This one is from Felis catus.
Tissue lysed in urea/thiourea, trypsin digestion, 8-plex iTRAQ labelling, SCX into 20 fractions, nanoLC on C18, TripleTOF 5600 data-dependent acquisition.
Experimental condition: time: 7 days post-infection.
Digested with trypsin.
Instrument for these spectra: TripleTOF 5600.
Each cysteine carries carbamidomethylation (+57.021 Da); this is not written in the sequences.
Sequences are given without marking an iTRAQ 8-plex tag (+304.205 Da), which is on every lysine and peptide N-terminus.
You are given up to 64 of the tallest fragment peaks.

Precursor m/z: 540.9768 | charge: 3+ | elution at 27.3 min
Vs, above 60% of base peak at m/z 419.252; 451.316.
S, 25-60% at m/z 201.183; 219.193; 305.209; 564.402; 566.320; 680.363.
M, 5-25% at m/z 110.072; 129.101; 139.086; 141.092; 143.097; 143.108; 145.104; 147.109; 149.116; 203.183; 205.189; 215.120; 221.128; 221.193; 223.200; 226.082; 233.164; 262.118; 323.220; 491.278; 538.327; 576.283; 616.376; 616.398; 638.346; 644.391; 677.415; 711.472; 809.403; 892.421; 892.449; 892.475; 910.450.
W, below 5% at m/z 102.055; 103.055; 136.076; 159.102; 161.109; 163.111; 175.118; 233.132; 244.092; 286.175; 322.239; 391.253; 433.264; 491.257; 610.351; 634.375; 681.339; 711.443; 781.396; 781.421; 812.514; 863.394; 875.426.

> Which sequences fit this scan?
NFNETFLK
ID confidence: 99%

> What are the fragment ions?
* 102.055 = immonium E
* 226.082 = NE-H2O internal
* 244.092 = NE internal
* 262.118 = FN internal
* 305.209 = intact tag
* 419.252 = b1
* 451.316 = y1
* 538.327 = a2
* 564.402 = y2
* 566.320 = b2
* 680.363 = b3
* 711.472 = y3
* 809.403 = b4
* 812.514 = y4
* 892.449 = b5-H2O
* 910.450 = b5

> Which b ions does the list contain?
b1, b2, b3, b4 and b5.

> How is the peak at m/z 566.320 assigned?
The peak at m/z 566.320 is b2: the first 2 residues (NF), charge 1+.

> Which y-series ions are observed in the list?
y1, y2, y3 and y4.

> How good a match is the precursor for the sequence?
Theory gives m/z 540.9784; the error is then -2.9 ppm.